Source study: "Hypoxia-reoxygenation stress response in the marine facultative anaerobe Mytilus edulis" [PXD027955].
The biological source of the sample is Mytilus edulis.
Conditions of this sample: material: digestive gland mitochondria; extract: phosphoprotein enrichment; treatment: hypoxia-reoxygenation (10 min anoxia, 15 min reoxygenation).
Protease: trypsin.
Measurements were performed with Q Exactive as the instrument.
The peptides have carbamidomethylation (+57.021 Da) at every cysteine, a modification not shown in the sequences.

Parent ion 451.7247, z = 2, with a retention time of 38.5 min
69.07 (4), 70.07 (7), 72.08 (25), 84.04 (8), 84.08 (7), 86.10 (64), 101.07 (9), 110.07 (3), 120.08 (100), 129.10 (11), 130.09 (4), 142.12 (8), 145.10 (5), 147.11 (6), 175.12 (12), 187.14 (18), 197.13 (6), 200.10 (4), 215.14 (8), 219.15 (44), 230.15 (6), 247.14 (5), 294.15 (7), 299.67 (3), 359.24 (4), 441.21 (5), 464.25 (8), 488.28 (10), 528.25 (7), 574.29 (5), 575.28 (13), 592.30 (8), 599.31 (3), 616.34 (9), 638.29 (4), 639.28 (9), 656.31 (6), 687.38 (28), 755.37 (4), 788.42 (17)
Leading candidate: FVQSFM[Oxidation]K
Match probability: 0.99
Modified residues: oxidation on M6
Theoretical neutral mass: 901.4368 Da
Cleavages seen: 6 of 6
Protein: NDRG1 (MEDL_17547, A0A8S3R4N5)
Protein positions: 215-221
Species: Mytilus edulis
Residues the ladder does not order: none
Peak assignments:
immonium V: 72.08
immonium Q-NH3: 84.04
immonium K-NH3: 84.08
immonium Q: 101.07
immonium F: 120.08
y(1)-H2O: 129.10
y(1)-NH3: 130.09
y(1): 147.11
a(2): 219.15
y(2)-CH4SO: 230.15
b(2): 247.14
y(2): 294.15
y(3): 441.21
y(4)-CH4SO: 464.25
y(4): 528.25
y(5)-CH4SO: 592.30
y(5)-H2O: 638.29
y(5)-NH3: 639.28
y(5): 656.31
y(6): 755.37